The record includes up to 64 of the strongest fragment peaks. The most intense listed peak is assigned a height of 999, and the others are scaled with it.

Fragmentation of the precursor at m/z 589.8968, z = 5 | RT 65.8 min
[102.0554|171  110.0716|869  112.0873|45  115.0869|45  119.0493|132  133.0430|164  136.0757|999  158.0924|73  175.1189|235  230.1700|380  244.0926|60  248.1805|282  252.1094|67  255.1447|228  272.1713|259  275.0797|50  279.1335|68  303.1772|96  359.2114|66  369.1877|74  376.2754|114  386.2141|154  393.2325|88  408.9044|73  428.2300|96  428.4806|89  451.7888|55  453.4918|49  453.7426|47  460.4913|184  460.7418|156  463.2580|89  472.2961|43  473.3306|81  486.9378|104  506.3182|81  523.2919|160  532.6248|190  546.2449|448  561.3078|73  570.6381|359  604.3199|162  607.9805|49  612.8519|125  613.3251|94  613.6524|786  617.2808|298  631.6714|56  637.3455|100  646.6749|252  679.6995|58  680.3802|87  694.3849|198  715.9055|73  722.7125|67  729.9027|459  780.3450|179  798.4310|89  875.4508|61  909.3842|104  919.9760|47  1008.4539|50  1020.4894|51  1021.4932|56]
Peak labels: 175.1189 = y1 +R | 272.1713 = y2 +P | 386.2141 = y3 +N | 546.2449 = y4 +C[+57.0215] | 617.2808 = y5 +A | 780.3450 = y6 +Y | 909.3842 = y7 +E | 1008.4539 = y8 +V | 359.2114 = b1 +[+229.1629]-E | 472.2961 = b2 +I | 612.8519 = b6^2 | 408.9044 = b6^3 | 694.3849 = b7^2 +Y | 463.2580 = b7^3 | 729.9027 = b8^2 +A | 486.9378 = b8^3 | 798.4310 = b9^2 +H | 532.6248 = b9^3 | 570.6381 = b10^3 +N | 919.9760 = b11^2 +E | 613.6524 = b11^3 | 646.6749 = b12^3 +V | 679.6995 = b13^3 +V | 722.7125 = b14^3 +E | 158.0924 = y1-NH3 | 255.1447 = y2-NH3 | 369.1877 = y3-NH3 | 244.0926 = int(NE) | 252.1094 = int(HN) | 275.0797 = int(C[+57.0215]N) | 102.0554 = immonium E | 110.0716 = immonium H | 112.0873 = immonium R-NH3 | 133.0430 = immonium C(cam) | 136.0757 = immonium Y | 230.1700 = tag ion
Top candidate: [+229.1629]-EIHK[+229.1629]EEYAHNEVVEYAC[+57.0215]NPR
Confidence: 99%
PTMs: a TMT 6/10/11-plex tag on the N-terminus, a TMT 6/10/11-plex tag on K4 and carbamidomethylation on C17
Elemental formula: C123[13C]8H199N33[15N]2O40S
Monoisotopic mass: 2944.4543 Da
Share of listed intensity explained: 75%
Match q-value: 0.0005
Residues whose order the peaks leave open: H3-E6

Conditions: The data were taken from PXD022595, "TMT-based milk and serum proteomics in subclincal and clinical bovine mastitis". Material from Bos taurus was analysed. Recorded for this sample: material: serum. Peptides were generated by digestion with trypsin. Tandem mass spectra were obtained on Q Exactive.